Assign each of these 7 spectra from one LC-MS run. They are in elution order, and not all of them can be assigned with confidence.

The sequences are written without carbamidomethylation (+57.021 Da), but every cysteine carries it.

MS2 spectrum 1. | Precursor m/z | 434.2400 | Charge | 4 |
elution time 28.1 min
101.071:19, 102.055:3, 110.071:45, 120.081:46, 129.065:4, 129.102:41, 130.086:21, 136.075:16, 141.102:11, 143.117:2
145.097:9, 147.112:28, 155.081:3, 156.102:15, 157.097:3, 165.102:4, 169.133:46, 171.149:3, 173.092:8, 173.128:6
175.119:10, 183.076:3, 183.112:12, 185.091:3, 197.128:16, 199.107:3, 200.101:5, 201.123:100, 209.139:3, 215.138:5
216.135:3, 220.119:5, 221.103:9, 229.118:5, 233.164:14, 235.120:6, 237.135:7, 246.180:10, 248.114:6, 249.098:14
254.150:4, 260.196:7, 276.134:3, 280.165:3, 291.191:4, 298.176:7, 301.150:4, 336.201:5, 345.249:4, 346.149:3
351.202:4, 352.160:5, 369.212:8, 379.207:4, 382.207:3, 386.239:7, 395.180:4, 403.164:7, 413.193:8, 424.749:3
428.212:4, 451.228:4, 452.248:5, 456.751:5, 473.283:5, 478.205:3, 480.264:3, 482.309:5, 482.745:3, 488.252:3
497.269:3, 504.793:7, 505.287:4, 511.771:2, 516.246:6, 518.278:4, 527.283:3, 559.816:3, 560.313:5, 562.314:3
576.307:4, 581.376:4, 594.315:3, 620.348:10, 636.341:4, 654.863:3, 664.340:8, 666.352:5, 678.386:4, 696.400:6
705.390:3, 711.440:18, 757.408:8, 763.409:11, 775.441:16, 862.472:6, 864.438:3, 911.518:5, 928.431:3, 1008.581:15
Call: DIPVTAQ(deam)PSKDVHVVK (likely); else DIPVTAQPSKDVHVVK via the M+1 peak (unlikely)
Deamidation and a 13C precursor both add about 1 Da.
Protein match: TP53-binding protein 1 (TP53BP1, Q12888) | Neutral mass: 1732.931 Da
Explained peaks for the first candidate:
- a2+, 201.123
- immonium H, 110.071
- y1-H2O+, 129.102
- y1+, 147.112
- y1-NH3+, 130.086
- y9+, 1008.581
- y2+, 246.180
- internal PSKDVH, 664.340
- internal PVTA, 369.212
- y9++, 504.793
- a3+, 298.176
- y3++, 173.128
- y6+, 696.400
- y10-H2O++, 560.313
- internal VHV, 336.201
- y4+, 482.309
- internal DVH, 352.160
- b2+, 229.118
- y6-H2O+, 678.386
- internal PSKD, 428.212
- internal DVHV, 451.228
- y5++, 291.191
- y5+, 581.376
- y3+, 345.249
- internal PSKDV, 527.283

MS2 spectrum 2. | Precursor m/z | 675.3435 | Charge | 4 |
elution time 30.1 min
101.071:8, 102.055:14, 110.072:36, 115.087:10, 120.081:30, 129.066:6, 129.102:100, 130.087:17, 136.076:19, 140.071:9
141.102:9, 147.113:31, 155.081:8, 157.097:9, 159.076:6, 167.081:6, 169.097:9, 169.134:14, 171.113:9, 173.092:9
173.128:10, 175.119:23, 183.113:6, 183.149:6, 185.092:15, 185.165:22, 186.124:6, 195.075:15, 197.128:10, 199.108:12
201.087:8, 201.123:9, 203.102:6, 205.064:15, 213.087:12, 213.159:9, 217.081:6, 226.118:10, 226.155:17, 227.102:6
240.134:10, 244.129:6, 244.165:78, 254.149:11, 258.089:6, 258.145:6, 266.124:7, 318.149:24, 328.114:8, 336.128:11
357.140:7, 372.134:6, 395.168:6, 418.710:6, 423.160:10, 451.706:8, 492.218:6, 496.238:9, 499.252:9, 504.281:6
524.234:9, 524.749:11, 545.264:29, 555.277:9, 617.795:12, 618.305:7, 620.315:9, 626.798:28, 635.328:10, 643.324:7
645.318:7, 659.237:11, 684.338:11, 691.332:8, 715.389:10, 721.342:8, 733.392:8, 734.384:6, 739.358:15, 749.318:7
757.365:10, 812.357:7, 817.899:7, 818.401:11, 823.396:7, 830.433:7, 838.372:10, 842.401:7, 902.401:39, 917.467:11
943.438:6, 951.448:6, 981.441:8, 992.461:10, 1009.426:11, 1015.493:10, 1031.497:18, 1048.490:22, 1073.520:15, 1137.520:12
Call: ETDPVKSPPLPEHQKIPCNSAEPK (probable)
Mods: only the fixed ones | Precursor error: +0.6 ppm | Protein match: Chromosome alignment-maintaining phosphoprotein 1 (CHAMP1, Q96JM3) | Neutral mass: 2697.345 Da
Explained peaks:
- y1-H2O+, 129.102
- y2+, 244.165
- y8+, 902.401
- immonium H, 110.072
- y1+, 147.113
- y2-H2O+, 226.155
- y1-NH3+, 130.087
- b7-H2O+, 739.358
- a1+, 102.055
- b2-H2O+, 213.087
- y14++ isotope, 818.401
- b7+, 757.365
- y9+, 1015.493
- internal PEHQK, 620.315
- b5-H2O+, 524.234
- y8++, 451.706
- immonium Q, 101.071
- b3-H2O+, 328.114
- y14++, 817.899
- y6+, 645.318
- internal PEHQ, 492.218
- internal EHQ, 395.168
- a2+, 203.102
- internal PCN, 372.134
- b8-H2O++, 418.710

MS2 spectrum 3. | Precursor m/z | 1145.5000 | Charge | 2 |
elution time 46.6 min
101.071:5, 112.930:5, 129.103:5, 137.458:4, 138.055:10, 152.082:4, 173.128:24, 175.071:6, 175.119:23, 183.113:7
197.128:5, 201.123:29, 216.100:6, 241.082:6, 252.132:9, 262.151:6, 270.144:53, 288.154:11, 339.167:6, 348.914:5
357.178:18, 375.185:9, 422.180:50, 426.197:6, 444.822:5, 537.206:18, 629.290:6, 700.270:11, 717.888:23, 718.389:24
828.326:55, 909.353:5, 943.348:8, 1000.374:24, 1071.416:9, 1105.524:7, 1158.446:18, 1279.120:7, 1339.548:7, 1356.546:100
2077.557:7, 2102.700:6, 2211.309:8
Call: LSSLSSQTEPTSAGDQYDCSR via the M+1 peak (probable)
Mods: only the fixed ones | Protein match: Uncharacterized protein KIAA1671 (KIAA1671, Q9BY89) | Neutral mass: 2288.985 Da (M+1 peak)
Explained peaks:
- y12+, 1356.546
- y6+, 828.326
- b3-H2O+, 270.144
- y3+, 422.180
- b2+, 201.123
- y8+, 1000.374
- a2+, 173.128
- y1+, 175.119
- internal PTSA, 357.178
- y10+, 1158.446
- y4+, 537.206
- y5+, 700.270
- b3+, 288.154
- y9+, 1071.416
- internal SSLS, 375.185
- y7+, 943.348
- b2-H2O+, 183.113
- y2+, 262.151
- internal SS, 175.071
- immonium Q, 101.071

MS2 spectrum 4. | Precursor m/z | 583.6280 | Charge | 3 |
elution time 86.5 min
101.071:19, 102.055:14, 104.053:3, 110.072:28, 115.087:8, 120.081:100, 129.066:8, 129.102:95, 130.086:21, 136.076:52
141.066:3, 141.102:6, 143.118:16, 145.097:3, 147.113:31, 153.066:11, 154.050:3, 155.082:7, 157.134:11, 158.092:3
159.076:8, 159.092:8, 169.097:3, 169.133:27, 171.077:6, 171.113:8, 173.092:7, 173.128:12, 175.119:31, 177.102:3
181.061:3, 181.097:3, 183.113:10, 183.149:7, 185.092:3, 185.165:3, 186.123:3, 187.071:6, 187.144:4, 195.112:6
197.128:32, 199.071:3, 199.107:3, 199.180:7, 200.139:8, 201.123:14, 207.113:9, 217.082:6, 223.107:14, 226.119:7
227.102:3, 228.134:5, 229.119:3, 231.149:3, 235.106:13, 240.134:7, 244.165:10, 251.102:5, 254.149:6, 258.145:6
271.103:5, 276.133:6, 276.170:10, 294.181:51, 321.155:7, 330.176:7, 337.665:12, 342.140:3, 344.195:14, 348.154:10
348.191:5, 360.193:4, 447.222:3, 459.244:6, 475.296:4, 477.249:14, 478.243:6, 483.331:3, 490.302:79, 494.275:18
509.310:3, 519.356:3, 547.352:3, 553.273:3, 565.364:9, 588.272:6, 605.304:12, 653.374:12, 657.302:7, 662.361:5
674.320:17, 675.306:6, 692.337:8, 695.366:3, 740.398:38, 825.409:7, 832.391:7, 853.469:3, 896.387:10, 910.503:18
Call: KSGGFQSM(ox)GLSYPVFK (confident)
Mods: oxidation on M8 | Precursor error: +1.0 ppm | Protein match: ATP-dependent RNA helicase DDX54 (DDX54, Q8TDD1) | Neutral mass: 1747.862 Da
Explained peaks:
- immonium F, 120.081
- y1-H2O+, 129.102
- y4+, 490.302
- immonium Y, 136.076
- y2+, 294.181
- y6+, 740.398
- y3++, 197.128
- y1+, 147.113
- y1-NH3+, 130.086
- immonium Q, 101.071
- y8+, 910.503
- b7-H2O+, 674.320
- internal GL-CO, 143.118
- internal LS, 201.123
- internal SY-CO, 223.107
- internal PVF, 344.195
- b5+, 477.249
- internal LS-CO, 173.128
- b7-H2O++, 337.665
- b6+, 605.304
- internal LS-H2O, 183.113
- b9+, 896.387
- internal SYP, 348.154
- y2-H2O+, 276.170
- internal GL, 171.113
- b7+, 692.337
- b9-CH4SO+, 832.391
- b4+, 330.176
- internal GLS-H2O, 240.134
- b7-NH3+, 675.306
- internal GLS, 258.145
- internal FQ, 276.133
- b6-NH3+, 588.272
- internal SY, 251.102
- internal YPV, 360.193
- b2-NH3+, 199.107
- internal SYPV, 447.222
- immonium M, 104.053

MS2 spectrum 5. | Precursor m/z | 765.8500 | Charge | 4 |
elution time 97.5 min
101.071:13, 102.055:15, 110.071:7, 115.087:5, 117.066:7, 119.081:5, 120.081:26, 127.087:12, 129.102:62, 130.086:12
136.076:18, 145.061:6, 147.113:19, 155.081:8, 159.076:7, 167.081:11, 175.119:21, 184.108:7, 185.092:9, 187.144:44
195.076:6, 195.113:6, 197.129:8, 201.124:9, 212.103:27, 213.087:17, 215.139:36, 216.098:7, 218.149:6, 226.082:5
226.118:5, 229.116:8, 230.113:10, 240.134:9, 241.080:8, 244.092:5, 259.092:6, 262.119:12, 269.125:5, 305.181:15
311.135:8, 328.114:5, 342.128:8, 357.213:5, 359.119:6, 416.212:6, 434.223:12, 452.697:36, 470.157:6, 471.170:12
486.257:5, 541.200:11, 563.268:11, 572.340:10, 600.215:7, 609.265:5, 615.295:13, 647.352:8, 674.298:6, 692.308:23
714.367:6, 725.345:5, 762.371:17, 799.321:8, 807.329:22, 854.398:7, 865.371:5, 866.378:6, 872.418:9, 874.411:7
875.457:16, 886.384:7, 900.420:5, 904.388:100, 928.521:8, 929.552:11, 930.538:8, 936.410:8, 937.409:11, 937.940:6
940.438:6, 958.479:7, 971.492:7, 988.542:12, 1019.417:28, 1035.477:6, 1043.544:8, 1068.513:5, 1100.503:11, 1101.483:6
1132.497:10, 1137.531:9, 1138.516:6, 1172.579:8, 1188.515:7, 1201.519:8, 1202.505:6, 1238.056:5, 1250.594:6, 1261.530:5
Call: SGPNTQNEDIEKEVKEEIDPDEEESAK via the M+1 peak (possible); else SGPN(deam)TQNEDIEKEVKEEIDPDEEESAK (unlikely); else SGPNTQ(deam)NEDIEKEVKEEIDPDEEESAK (unlikely); else SGPNTQN(deam)EDIEKEVKEEIDPDEEESAK (unlikely)
Protein match: Ribosome biogenesis protein BMS1 homolog (BMS1, Q14692) | Neutral mass: 3059.371 Da (M+1 peak)
Explained peaks for the first candidate:
- y8+, 904.388
- y1-H2O+, 129.102
- y8++, 452.697
- y9+, 1019.417
- y6+, 692.308
- y7+, 807.329
- y1+, 147.113
- immonium E, 102.055
- y3+, 305.181
- immonium Q, 101.071
- internal PDEE, 471.170
- y4+, 434.223
- y1-NH3+, 130.086
- y5+, 563.268
- y10+, 1132.497
- y2-NH3+, 201.124
- internal PDE, 342.128
- a2+, 117.066
- internal PDEEE, 600.215
- y8-H2O+, 886.384
- y4-H2O+, 416.212
- y2+, 218.149
- y16++, 937.940
- internal NED, 359.119
- b2+, 145.061
- y6-H2O+, 674.298
- internal GPN, 269.125
- y11+, 1261.530
- internal DIEK, 486.257
- internal KEV, 357.213
- internal DPD, 328.114
- y21++, 1238.056

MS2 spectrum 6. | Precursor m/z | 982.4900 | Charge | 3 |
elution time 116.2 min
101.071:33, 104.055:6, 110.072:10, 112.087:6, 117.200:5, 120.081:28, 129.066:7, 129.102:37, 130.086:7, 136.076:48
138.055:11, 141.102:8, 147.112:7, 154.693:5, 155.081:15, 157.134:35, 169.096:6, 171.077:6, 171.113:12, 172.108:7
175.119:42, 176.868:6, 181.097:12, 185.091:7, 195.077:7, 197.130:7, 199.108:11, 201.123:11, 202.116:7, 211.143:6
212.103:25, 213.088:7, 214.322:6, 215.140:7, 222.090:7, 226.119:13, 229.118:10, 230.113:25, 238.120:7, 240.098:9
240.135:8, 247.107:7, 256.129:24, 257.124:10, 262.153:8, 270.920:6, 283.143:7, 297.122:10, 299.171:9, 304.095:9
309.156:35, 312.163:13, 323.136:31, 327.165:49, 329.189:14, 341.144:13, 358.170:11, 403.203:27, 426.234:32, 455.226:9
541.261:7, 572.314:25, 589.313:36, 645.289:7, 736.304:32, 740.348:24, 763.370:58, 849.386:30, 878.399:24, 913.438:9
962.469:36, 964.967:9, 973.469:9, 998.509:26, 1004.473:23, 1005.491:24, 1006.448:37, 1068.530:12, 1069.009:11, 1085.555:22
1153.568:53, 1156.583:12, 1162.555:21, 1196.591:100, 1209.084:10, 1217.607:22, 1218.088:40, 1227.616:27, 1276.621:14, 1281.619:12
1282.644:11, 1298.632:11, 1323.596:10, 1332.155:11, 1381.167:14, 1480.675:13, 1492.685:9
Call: ALPTQQ(deam)GLQGRPAFPGYGVQDSSPYPGR (probable); else ALPTQ(deam)QGLQGRPAFPGYGVQDSSPYPGR (unlikely)
Too few site-determining ions to place the modification firmly.
Mods: deamidation on Q6 | Precursor error: +0.5 ppm | Protein match: Retinoic acid-induced protein 1 (RAI1, Q7Z5J4) | Neutral mass: 2944.448 Da
Explained peaks for the first candidate:
- y7+, 763.370
- y22++, 1153.568
- internal PTQ, 327.165
- immonium Y, 136.076
- y1+, 175.119
- y23++, 1218.088
- y9+, 1006.448
- y5+, 589.313
- a2+, 157.134
- internal PTQ-H2O, 309.156
- immonium Q, 101.071
- y16++, 849.386
- immonium F, 120.081
- b24++, 1227.616
- y14++, 740.348
- y8+, 878.399
- y19++, 1004.473
- y11+, 1162.555
- y26++, 1381.167
- y3+, 329.189
- y3-NH3+, 312.163
- y20++, 1068.530
- y23-H2O++, 1209.084
- internal GLQ, 299.171
- y4-NH3++, 238.120
- immonium R-NH3, 112.087

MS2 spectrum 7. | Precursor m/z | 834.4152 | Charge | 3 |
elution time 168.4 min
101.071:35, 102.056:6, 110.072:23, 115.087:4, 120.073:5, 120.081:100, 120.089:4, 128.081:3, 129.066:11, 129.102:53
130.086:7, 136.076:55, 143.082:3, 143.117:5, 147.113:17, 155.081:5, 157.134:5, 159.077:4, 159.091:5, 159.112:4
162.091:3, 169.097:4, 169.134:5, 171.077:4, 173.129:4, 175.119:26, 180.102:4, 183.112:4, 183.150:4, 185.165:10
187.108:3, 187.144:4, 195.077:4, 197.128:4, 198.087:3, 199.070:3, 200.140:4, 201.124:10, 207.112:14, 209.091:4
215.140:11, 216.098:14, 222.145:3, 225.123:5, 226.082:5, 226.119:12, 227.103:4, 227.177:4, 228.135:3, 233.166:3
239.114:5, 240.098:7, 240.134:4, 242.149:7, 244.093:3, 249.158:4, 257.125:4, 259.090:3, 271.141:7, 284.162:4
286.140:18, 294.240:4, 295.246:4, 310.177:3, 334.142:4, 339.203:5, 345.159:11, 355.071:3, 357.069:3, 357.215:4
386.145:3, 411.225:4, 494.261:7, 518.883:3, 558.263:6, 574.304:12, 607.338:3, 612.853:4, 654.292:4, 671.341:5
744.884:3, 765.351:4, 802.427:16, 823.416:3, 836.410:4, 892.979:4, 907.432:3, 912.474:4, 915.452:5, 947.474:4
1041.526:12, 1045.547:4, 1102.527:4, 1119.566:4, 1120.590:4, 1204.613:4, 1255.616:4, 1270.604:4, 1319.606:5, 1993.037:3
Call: FSQQYSTIVKDYELQLM(ox)TYK (confident)
Mods: oxidation on M17 | Precursor error: +1.7 ppm | Protein match: Microtubule-actin cross-linking factor 1, isoforms 1/2/3/4/5 (MACF1, Q9UPN3) | Neutral mass: 2500.224 Da
Explained peaks:
- immonium F, 120.081
- immonium Y, 136.076
- y1-H2O+, 129.102
- immonium Q, 101.071
- y1+, 147.113
- a2+, 207.112
- y8+, 1041.526
- b3-H2O+, 345.159
- y4-CH4SO+, 494.261
- y1-NH3+, 130.086
- y4+, 558.263
- immonium E, 102.056
- y10+, 1319.606
- y5+, 671.341
- y10-CH4SO+, 1255.616
- y9+, 1204.613
- y7+, 912.474
- y3+, 411.225
- b5+, 654.292
- y2+, 310.177
- b15-NH3++, 907.432
- y16-H2O+, 1993.037

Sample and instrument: This sample is of Homo sapiens origin. Sample details: strain: primary human umbilical vein endothelial cells (HUVEC); material: cells; extract: nuclear protein fraction; treatment: untreated control; method: Q Exactive, data-dependent label-free. Proteolysis was carried out with trypsin. Peptides were fragmented with HCD.